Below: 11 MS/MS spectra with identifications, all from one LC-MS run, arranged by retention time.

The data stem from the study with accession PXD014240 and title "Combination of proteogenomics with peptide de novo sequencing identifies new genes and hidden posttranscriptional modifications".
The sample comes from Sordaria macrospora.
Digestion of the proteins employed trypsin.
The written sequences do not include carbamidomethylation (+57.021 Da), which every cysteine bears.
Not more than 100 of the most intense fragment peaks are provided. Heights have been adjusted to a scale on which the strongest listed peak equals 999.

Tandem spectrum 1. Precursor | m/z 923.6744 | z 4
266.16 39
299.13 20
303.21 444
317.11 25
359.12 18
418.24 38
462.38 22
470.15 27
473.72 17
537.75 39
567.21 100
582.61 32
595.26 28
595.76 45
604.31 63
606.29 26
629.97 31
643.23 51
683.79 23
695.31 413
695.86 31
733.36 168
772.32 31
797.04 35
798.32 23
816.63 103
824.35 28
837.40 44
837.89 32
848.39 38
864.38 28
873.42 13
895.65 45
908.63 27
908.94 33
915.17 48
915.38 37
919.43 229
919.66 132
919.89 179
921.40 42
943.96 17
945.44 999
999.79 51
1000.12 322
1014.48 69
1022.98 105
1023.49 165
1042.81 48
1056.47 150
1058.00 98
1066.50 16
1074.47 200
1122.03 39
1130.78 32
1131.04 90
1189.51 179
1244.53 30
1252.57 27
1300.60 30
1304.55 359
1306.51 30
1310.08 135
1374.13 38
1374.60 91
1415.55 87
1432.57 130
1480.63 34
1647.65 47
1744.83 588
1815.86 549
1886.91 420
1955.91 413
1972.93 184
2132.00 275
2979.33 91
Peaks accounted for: 945.44 (y7+), 1744.83 (b17+), 1815.86 (b18+), 303.21 (y2+), 1886.91 (b19+), 1955.91 (b20-H2O+), 695.31 (b6+), 1304.55 (y10+), 2132.00 (b22+), 1074.47 (y8+), 1189.51 (y9+), 733.36 (y5+), 1056.47 (y8-H2O+), 1022.98 (b21++), 567.21 (b5+), 1058.00 (b22-NH3++), 2979.33 (y28-H2O+), 1415.55 (y11-NH3+), 1014.48 (b21-NH3++), 604.31 (y4+), 643.23 (int. PDEWD), 999.79 (y28+++), 837.40 (b16++), 921.40 (b8+), 537.75 (y8++), 1122.03 (b23-NH3++), 848.39 (y6+), 418.24 (y3+), 1374.13 (b27++), 772.32 (y12-NH3++), 1300.60 (b26-H2O++), 595.26 (y9++), 824.35 (y13++), 317.11 (int. SND), 359.12 (int. QDD), 943.96 (b19++), 1066.50 (b22++)
Match: [Acetyl]-ASNDHKPEQRPAASAAAAASASQQDDEPDEWDKR (prob. 99%)
Calculated monoisotopic mass: 3690.6531 Da
Matched intensity: 71%
Cleavages seen: 18 of 33
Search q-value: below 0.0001
Organism: Sordaria macrospora
Precursor neutral mass: 3690.668 Da

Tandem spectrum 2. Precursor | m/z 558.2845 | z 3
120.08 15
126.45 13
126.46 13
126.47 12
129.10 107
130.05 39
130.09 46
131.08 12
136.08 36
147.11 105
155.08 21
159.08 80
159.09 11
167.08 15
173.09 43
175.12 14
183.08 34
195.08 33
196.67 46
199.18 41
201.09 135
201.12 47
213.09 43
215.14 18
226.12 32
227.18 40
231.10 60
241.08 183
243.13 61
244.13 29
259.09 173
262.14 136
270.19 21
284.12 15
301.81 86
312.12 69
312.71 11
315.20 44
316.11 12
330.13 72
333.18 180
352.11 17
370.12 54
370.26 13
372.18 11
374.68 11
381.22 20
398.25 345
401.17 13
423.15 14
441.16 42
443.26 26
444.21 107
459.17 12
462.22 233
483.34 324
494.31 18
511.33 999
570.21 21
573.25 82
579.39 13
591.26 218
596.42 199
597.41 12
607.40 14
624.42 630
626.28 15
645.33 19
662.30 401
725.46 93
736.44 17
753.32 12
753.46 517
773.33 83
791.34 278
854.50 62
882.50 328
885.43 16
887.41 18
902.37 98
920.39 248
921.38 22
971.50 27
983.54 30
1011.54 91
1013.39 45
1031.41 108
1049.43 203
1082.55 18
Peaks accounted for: 511.33 (b4+), 624.42 (b5+), 753.46 (b6+), 662.30 (y6+), 398.25 (b3+), 882.50 (b7+), 483.34 (a4+), 791.34 (y7+), 920.39 (y8+), 462.22 (y4+), 591.26 (y5+), 1049.43 (y9+), 596.42 (a5+), 241.08 (int. EE-H2O), 333.18 (y3+), 259.09 (int. EE), 262.14 (y2+), 201.09 (int. EA), 1031.41 (y9-H2O+), 129.10 (y1-H2O+), 444.21 (y4-H2O+), 147.11 (y1+), 902.37 (y8-H2O+), 725.46 (a6+), 1011.54 (b8+), 773.33 (y7-H2O+), 573.25 (y5-H2O+), 330.13 (int. EEA), 312.12 (int. EEA-H2O), 243.13 (int. LE), 231.10 (int. EE-CO), 130.09 (y1-NH3+), 173.09 (int. EA-CO), 199.18 (int. LL-CO), 227.18 (int. LL), 183.08 (int. EA-H2O), 244.13 (y2-H2O+), 270.19 (b2+), 381.22 (b3-NH3+), 215.14 (int. LE-CO), 494.31 (b4-NH3+), 736.44 (b6-NH3+), 607.40 (b5-NH3+), 370.26 (a3+), 401.17 (int. AEEA), 459.17 (int. EEEA), 316.11 (int. EAD), 372.18 (int. LEE), 312.71 (b5++)
Match: RLQLLEEEAEEADK (prob. 99%)
Calculated monoisotopic mass: 1671.8315 Da
Matched intensity: 87%
Cleavages seen: 12 of 13
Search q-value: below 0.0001
Organism: Sordaria macrospora
Precursor neutral mass: 1671.832 Da

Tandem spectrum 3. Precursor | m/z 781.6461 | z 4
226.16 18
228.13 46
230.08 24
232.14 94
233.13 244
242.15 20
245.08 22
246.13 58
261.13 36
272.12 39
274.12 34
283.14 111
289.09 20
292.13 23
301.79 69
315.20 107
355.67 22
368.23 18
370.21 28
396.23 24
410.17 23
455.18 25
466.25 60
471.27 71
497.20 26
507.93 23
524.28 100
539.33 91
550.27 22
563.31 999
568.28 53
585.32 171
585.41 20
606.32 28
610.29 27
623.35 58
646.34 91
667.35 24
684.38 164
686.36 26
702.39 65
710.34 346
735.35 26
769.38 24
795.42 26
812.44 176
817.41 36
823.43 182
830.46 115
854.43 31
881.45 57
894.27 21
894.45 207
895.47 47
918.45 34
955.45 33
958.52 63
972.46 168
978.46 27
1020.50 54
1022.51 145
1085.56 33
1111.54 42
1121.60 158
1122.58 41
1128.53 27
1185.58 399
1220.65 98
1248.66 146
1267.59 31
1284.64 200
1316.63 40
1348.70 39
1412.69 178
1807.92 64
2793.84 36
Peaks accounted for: 563.31 (y5+), 1185.58 (y10+), 710.34 (y6+), 233.13 (int. IM[Oxidation]-CO), 894.45 (y8+), 1284.64 (y11+), 823.43 (y7+), 1412.69 (y12+), 812.44 (b7+), 585.32 (b5+), 972.46 (b8+), 684.38 (b6+), 1022.51 (y9+), 830.46 (y8-CH4SO+), 283.14 (int. PAN), 524.28 (int. PANLQ), 1220.65 (y11-CH4SO+), 232.14 (y2+), 646.34 (y6-CH4SO+), 471.27 (b4+), 1807.92 (y16+), 958.52 (y9-CH4SO+), 466.25 (y4+), 246.13 (int. CL-CO), 623.35 (int. PANLQV), 568.28 (b5-NH3+), 228.13 (int. VQ), 1316.63 (b12+), 261.13 (int. IM[Oxidation]), 274.12 (int. CL), 1085.56 (b9+), 955.45 (b8-NH3+), 795.42 (b7-NH3+), 396.23 (int. PANL), 667.35 (b6-NH3+), 292.13 (int. YQ), 355.67 (y6++), 242.15 (int. LQ)
Match: KWGVNVQCLSGSPANLQVYQAIM[Oxidation]PPHGR (prob. 99%)
Calculated monoisotopic mass: 3122.5542 Da
Matched intensity: 76%
Cleavages seen: 17 of 27
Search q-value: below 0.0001
Organism: Sordaria macrospora
Precursor neutral mass: 3122.555 Da

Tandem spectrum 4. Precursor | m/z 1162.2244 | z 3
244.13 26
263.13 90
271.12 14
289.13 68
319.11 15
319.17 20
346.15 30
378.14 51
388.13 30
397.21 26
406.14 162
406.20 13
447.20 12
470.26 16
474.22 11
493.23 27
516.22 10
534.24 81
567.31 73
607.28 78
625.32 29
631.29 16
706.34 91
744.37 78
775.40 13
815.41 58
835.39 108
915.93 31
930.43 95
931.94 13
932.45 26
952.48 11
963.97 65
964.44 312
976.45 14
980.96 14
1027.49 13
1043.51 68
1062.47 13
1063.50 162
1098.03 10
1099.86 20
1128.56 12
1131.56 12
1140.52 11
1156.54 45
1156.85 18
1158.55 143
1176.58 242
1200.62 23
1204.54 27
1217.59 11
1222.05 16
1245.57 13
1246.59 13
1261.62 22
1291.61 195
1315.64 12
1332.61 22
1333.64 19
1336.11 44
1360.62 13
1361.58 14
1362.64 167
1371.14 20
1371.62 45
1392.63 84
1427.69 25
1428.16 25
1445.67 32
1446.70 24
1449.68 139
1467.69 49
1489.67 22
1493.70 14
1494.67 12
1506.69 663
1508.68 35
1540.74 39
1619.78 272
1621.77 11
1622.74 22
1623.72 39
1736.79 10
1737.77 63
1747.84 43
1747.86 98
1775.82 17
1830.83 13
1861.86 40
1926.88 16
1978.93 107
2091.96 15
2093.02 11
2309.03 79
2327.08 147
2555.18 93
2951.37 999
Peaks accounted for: 2951.37 (y28+), 1506.69 (y15+), 964.44 (y9+), 1619.78 (y16+), 1176.58 (y11+), 1291.61 (y12+), 1362.64 (y13+), 1063.50 (y10+), 406.14 (b4+), 2327.08 (y22+), 1158.55 (b11+), 1449.68 (y14+), 835.39 (y8+), 1978.93 (b18+), 1747.86 (y17+), 930.43 (b9+), 2555.18 (y24+), 706.34 (y7+), 1392.63 (b13+), 534.24 (b5+), 2309.03 (b22+), 744.37 (b7+), 607.28 (y6+), 1043.51 (b10+), 289.13 (int. CK), 1737.77 (b16+), 815.41 (b8+), 378.14 (a4+), 1467.69 (y28-NH3++), 1156.54 (precursor-NH3+++), 388.13 (b4-H2O+), 346.15 (int. GCK), 625.32 (int. PIADID), 493.23 (y5+), 397.21 (int. PIAD), 1427.69 (y27++), 1622.74 (b15+), 1489.67 (y15-NH3+), 319.17 (y3+), 1371.14 (y26++), 631.29 (b6+), 319.11 (int. TGC), 1493.70 (b14+), 980.96 (b18-H2O++), 406.20 (y4+), 1245.57 (b12+), 447.20 (int. TGCK), 474.22 (int. TEDK), 2093.02 (y20+), 1140.52 (b11-H2O+), 516.22 (b5-H2O+)
Match: STGCKPIADIDSFTEDKLGSADLVEEVNSSGSR (prob. 90%)
Calculated monoisotopic mass: 3483.6311 Da
Matched intensity: 82%
Cleavages seen: 27 of 32
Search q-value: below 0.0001
Organism: Sordaria macrospora
Precursor neutral mass: 3483.651 Da

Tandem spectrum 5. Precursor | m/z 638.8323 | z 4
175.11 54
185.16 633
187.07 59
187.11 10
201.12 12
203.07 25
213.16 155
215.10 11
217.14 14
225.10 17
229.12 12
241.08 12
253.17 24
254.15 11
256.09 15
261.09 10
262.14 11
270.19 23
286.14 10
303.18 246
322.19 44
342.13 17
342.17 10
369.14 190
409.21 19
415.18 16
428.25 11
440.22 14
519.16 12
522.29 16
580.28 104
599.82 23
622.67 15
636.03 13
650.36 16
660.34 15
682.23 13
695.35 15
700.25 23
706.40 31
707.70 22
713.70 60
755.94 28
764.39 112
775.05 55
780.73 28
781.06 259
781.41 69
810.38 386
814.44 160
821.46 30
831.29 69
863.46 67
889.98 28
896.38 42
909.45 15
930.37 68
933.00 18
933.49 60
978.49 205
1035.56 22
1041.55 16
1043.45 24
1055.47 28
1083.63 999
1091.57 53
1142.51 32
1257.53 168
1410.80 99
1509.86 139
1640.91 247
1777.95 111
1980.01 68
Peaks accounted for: 1083.63 (y10+), 185.16 (a2+), 1640.91 (y15+), 303.18 (y3+), 814.44 (y8+), 213.16 (b2+), 1509.86 (y14+), 1777.95 (y16+), 1410.80 (y13+), 1980.01 (y18+), 1142.51 (b11+), 780.73 (y22+++), 203.07 (int. SD), 1043.45 (b10+), 270.19 (int. LR), 933.00 (y17++), 225.10 (int. SH), 909.45 (b17-H2O++), 201.12 (int. LS), 229.12 (int. DL), 215.10 (int. VD), 187.11 (int. VS)
Match: LVSDGTDSHMVLVDLRPLSVDGAR (prob. 90%)
Calculated monoisotopic mass: 2551.3064 Da
Matched intensity: 53%
Cleavages seen: 10 of 23
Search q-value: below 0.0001
Organism: Sordaria macrospora
Precursor neutral mass: 2551.300 Da
Another precursor seems to contribute: DALDVNQIFDK, 2+, precursor 639.32. Ions: 187.07 (b2+), 262.14 (y2+), 409.21 (y3+), 415.18 (b4+), 522.29 (y4+), 764.39 (y6+), 863.46 (y7+), 978.49 (y8+), 1091.57 (y9+)

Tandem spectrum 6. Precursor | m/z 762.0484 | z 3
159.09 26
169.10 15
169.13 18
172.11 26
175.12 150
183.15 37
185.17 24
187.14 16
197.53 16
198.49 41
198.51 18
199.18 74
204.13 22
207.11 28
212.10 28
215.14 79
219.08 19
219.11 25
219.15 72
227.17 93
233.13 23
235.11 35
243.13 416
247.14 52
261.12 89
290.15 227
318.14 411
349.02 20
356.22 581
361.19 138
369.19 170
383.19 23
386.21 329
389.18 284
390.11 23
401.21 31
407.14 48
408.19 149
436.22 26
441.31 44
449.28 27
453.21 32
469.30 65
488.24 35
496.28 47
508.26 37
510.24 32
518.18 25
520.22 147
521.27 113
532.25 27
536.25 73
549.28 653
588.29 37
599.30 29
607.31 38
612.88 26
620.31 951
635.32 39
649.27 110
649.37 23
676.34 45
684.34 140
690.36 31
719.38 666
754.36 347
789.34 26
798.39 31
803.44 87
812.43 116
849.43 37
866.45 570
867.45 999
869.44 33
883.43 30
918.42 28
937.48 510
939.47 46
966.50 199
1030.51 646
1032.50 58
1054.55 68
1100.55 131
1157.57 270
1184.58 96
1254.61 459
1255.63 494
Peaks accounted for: 867.45 (b7+), 620.31 (y5+), 719.38 (y6+), 549.28 (y4+), 1030.51 (b8+), 866.45 (y7+), 937.48 (y8+), 1254.61 (y11+), 318.14 (int. YPG), 754.36 (b6+), 386.21 (y3+), 389.18 (int. PGYA), 1157.57 (y10+), 966.50 (b8-CH4SO+), 369.19 (y3-NH3+), 175.12 (y1+), 408.19 (int. PYF), 684.34 (int. PYFIY), 1100.55 (y9+), 521.27 (int. PYFI), 1184.58 (b10+), 261.12 (int. PY), 536.25 (int. PGYAF), 219.15 (int. FV-CO), 247.14 (int. FV), 635.32 (int. PGYAFV), 849.43 (b7-H2O+), 690.36 (b6-CH4SO+), 212.10 (int. PN), 532.25 (y4-NH3+), 219.11 (int. AF), 233.13 (int. PY-CO), 219.08 (b2+)
Match: M[Oxidation]AKPYFIYPGYAFVAYPNR (prob. 99%)
Calculated monoisotopic mass: 2283.1187 Da
Matched intensity: 69%
Cleavages seen: 13 of 18
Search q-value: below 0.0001
Organism: Sordaria macrospora
Precursor neutral mass: 2283.123 Da

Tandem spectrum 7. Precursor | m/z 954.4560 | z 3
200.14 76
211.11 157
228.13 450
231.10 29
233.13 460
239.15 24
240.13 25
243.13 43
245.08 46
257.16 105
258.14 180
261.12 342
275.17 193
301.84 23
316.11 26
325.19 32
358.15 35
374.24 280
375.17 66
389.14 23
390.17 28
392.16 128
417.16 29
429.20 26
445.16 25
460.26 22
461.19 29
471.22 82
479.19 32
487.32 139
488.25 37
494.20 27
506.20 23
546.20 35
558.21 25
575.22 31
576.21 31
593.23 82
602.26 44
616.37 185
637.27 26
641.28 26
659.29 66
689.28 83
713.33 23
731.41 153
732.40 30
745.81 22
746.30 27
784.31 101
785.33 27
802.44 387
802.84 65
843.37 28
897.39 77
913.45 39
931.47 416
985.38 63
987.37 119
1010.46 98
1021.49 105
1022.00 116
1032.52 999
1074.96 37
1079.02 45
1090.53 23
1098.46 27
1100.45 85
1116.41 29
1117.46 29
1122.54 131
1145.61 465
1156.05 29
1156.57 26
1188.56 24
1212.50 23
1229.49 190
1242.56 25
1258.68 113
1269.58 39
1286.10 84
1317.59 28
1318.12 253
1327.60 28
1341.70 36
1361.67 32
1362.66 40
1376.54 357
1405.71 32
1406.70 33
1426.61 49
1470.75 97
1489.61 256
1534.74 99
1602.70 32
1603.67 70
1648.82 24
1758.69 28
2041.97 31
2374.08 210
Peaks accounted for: 1032.52 (y9+), 1145.61 (y10+), 233.13 (int. PY-CO), 228.13 (b2+), 931.47 (y8+), 802.44 (y7+), 261.12 (int. PY), 374.24 (y3+), 2374.08 (y20+), 275.17 (y2+), 616.37 (y5+), 258.14 (y2-NH3+), 211.11 (b2-NH3+), 731.41 (y6+), 487.32 (y4+), 392.16 (int. PYM), 1258.68 (y11+), 1021.49 (y17++), 257.16 (y2-H2O+), 784.31 (int. PCHIEM[Oxidation]), 1534.74 (y13+), 471.22 (b4-NH3+), 593.23 (int. PYMSN), 200.14 (a2+), 1603.67 (b13+), 375.17 (int. NPY), 245.08 (int. DE), 602.26 (b5-NH3+), 243.13 (int. IE), 913.45 (y8-H2O+), 488.25 (b4+), 1406.70 (y12+ isotope), 479.19 (int. PYMS), 1405.71 (y12+), 325.19 (b3+), 2041.97 (y17+), 417.16 (int. TEAD), 231.10 (int. TE), 1327.60 (b11+), 390.17 (int. IEM[Oxidation]), 1317.59 (y22++), 429.20 (int. ADEI), 637.27 (int. PCHIE), 316.11 (int. EAD), 445.16 (int. EADE), 506.20 (int. NPYM), 460.26 (a4+)
Match: INPYMSNPCHIEM[Oxidation]ILTEADEIVQK (prob. 99%)
Calculated monoisotopic mass: 2860.3445 Da
Matched intensity: 67%
Cleavages seen: 16 of 23
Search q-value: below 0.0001
Organism: Sordaria macrospora
Precursor neutral mass: 2860.346 Da

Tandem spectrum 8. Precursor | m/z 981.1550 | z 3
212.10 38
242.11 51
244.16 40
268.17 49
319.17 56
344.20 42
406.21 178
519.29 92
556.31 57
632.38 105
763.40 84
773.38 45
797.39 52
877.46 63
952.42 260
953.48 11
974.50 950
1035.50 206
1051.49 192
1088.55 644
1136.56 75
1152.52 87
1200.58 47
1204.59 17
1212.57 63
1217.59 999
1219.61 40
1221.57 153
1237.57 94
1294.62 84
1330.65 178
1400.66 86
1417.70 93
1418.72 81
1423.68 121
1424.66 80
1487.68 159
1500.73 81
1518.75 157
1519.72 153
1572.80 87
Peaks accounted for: 1217.59 (y11+), 974.50 (y9+), 1088.55 (y10+), 952.42 (b9+), 1051.49 (b10+), 1330.65 (y12+), 406.21 (y4+), 1518.75 (y14+), 1221.57 (b12-H2O+), 1423.68 (b14+), 632.38 (y6+), 1417.70 (y13+), 519.29 (y5+), 1572.80 (y15-NH3+), 1400.66 (y13-NH3+), 763.40 (y7+), 1500.73 (y14-H2O+), 877.46 (y8+), 319.17 (y3+), 797.39 (b16-H2O++), 1200.58 (y11-NH3+), 244.16 (a3+), 212.10 (int. NP)
Match: GTLEGHNGWVTSLATSLENPNMLLSGSR (prob. 99%)
Calculated monoisotopic mass: 2940.4400 Da
Matched intensity: 77%
Cleavages seen: 14 of 27
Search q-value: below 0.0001
Organism: Sordaria macrospora
Precursor neutral mass: 2940.443 Da

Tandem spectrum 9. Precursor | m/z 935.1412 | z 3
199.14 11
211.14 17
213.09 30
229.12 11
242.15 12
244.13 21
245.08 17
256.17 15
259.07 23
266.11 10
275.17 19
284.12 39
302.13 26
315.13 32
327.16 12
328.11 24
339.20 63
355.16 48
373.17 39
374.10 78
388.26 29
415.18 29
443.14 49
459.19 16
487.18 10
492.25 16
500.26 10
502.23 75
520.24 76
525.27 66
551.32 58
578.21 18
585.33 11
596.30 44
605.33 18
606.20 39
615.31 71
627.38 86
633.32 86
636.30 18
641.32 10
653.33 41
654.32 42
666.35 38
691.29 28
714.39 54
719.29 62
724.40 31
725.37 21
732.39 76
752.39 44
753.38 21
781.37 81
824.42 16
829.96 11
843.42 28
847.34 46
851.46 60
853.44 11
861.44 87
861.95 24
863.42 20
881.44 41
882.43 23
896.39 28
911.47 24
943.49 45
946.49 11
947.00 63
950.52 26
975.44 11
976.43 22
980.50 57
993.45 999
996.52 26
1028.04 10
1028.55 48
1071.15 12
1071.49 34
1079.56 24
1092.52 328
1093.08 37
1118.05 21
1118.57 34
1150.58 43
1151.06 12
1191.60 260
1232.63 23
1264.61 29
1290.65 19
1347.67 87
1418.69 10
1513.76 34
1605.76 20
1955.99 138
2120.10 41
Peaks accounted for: 993.45 (y8+), 1092.52 (y9+), 1191.60 (y10+), 861.44 (b8+), 1347.67 (y12+), 633.32 (b6+), 781.37 (y6+), 520.24 (b5+), 732.39 (b7+), 502.23 (b5-H2O+), 615.31 (b6-H2O+), 525.27 (int. PIQGE), 339.20 (int. PIQ), 719.29 (int. PDDDYL), 551.32 (y4+), 714.39 (b7-H2O+), 355.16 (b4-H2O+), 596.30 (y10++), 284.12 (b3-H2O+), 606.20 (int. PDDDY), 373.17 (b4+), 666.35 (y5+), 1513.76 (b15+), 315.13 (int. QGE), 213.09 (b2-H2O+), 388.26 (y3+), 843.42 (b8-H2O+), 896.39 (y7+), 302.13 (b3+), 328.11 (int. PDD), 976.43 (y8-NH3+), 244.13 (int. TAA), 1290.65 (y11+), 275.17 (y2+), 605.33 (a6+), 211.14 (int. PI), 492.25 (a5+), 256.17 (int. GVV), 242.15 (int. IQ), 975.44 (y8-H2O+), 199.14 (int. VV), 229.12 (int. VE)
Match: ETAAFIVEPIQGEAGVVVPDDDYLQK (prob. 99%)
Calculated monoisotopic mass: 2802.3964 Da
Matched intensity: 66%
Cleavages seen: 17 of 25
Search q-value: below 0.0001
Organism: Sordaria macrospora
Precursor neutral mass: 2802.402 Da

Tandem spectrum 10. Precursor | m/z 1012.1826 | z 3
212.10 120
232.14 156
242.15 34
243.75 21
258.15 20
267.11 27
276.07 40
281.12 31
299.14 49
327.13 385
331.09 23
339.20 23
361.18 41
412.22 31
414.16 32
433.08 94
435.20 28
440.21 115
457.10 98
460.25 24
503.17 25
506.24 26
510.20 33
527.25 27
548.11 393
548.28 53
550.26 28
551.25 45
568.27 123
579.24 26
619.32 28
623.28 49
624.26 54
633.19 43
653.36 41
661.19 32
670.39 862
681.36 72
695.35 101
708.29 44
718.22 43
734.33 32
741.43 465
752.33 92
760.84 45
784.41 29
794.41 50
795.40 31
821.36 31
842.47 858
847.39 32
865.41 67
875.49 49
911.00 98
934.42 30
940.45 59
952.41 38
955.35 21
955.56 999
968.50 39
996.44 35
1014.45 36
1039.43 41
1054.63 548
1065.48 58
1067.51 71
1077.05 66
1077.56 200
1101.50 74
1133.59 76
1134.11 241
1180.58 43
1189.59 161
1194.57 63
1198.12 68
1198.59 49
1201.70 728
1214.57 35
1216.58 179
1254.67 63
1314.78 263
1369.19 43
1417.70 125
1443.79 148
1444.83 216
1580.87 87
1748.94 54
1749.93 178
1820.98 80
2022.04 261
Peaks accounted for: 955.56 (y9+), 670.39 (y6+), 842.47 (y8+), 1201.70 (y11+), 1054.63 (y10+), 741.43 (y7+), 327.13 (int. PND), 1314.78 (y12+), 2022.04 (y19+), 232.14 (y2+), 1443.79 (y13+), 568.27 (int. PNDLQ), 440.21 (int. PNDL), 695.35 (int. PAHELF), 752.33 (b7-NH3+), 1580.87 (y14+), 1133.59 (y21++), 865.41 (b8-NH3+), 1077.05 (y20++), 624.26 (b6-NH3+), 1748.94 (y16+), 548.28 (int. PAHEL), 623.28 (b6-H2O+), 299.14 (b3+), 653.36 (y6-NH3+), 361.18 (y3+), 996.44 (b9-NH3+), 242.15 (int. LQ), 510.20 (b5-H2O+), 414.16 (int. SPND), 281.12 (b3-H2O+), 435.20 (int. PAHE), 267.11 (int. HE), 460.25 (y4+)
Match: NSPNDLQLMSDAPAHELFVLTAPIVEGR (prob. 99%)
Calculated monoisotopic mass: 3033.5230 Da
Matched intensity: 64%
Cleavages seen: 17 of 27
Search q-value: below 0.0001
Organism: Sordaria macrospora
Precursor neutral mass: 3033.526 Da

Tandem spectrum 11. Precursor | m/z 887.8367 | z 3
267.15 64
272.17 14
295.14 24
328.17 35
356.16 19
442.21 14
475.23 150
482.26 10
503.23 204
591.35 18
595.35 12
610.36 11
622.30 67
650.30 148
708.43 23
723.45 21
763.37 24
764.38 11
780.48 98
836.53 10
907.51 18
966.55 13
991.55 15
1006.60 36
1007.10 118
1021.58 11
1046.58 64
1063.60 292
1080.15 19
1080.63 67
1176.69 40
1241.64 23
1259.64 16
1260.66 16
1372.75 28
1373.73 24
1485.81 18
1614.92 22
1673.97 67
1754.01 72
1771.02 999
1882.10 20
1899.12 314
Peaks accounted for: 1771.02 (y17+), 1899.12 (y18+), 1063.60 (y10+), 503.23 (b4+), 475.23 (a4+), 650.30 (b5+), 780.48 (y7+), 1754.01 (y17-NH3+), 622.30 (a5+), 1673.97 (y16+), 1046.58 (y10-NH3+), 267.15 (int. FF-CO), 1176.69 (y11+), 1006.60 (y19++), 328.17 (a3+), 295.14 (int. FF), 1241.64 (b11-H2O+), 1882.10 (y18-NH3+), 356.16 (b3+), 1485.81 (b13+), 1259.64 (b11+), 272.17 (y2+), 442.21 (int. FFF), 966.55 (y9+), 595.35 (int. PPSSII), 482.26 (int. PPSSI)
Match: [Gln->pyro-Glu]-QPFFFLKPPSSIILPGEGPVVRPR (prob. 99%)
Calculated monoisotopic mass: 2660.4843 Da
Matched intensity: 86%
Cleavages seen: 12 of 23
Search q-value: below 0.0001
Organism: Sordaria macrospora
Precursor neutral mass: 2660.488 Da